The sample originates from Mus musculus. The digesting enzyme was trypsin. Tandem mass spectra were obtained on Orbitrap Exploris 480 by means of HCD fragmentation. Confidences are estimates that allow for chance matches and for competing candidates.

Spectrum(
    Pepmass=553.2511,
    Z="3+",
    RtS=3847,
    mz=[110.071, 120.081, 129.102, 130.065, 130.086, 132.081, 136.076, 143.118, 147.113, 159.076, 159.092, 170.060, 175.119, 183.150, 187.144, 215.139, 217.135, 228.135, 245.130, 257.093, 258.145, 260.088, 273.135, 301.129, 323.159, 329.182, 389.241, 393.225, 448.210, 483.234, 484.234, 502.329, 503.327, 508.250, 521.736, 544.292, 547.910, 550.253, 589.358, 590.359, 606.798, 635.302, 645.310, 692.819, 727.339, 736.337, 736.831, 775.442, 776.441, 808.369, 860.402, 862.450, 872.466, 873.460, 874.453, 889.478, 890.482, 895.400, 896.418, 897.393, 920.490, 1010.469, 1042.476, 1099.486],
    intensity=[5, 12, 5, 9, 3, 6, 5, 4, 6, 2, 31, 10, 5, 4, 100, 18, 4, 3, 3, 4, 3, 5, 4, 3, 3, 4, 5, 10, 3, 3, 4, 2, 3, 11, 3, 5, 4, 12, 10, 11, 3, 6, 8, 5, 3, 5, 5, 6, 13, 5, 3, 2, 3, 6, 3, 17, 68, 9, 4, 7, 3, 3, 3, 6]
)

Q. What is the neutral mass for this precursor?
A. Applying (m/z − 1.00728) × 3 yields 1656.731 Da.

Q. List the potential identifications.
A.
- WSDGLGFSYHN(+0.98)FAR (0.99)

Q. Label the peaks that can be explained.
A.
  175.12 y(1)
  393.23 y(3)
  508.25 y(4)
  645.31 y(5)
  323.16 y(5)++
  808.37 y(6)
  895.40 y(7)
  448.21 y(7)++
  1042.48 y(8)
  521.74 y(8)++
  1099.49 y(9)
  550.25 y(9)++
  606.80 y(10)++
  635.30 y(11)++
  692.82 y(12)++
  736.34 y(13)++
  727.34 y(13)-H2O++
  228.14 int(GLG)
  260.09 int(SDG)
  110.07 immonium H
  120.08 immonium F
  136.08 immonium Y
  159.09 immonium W

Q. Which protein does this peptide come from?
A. C-type mannose receptor 2 (Mrc2, Q64449), residues 760 to 773.

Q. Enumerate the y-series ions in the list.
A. y1, y3, y4, y5, y6, y7, y8, y9, y10, y11, y12 and y13.

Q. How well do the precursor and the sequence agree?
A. Referenced to the computed m/z of 553.2513, the error is -0.4 ppm.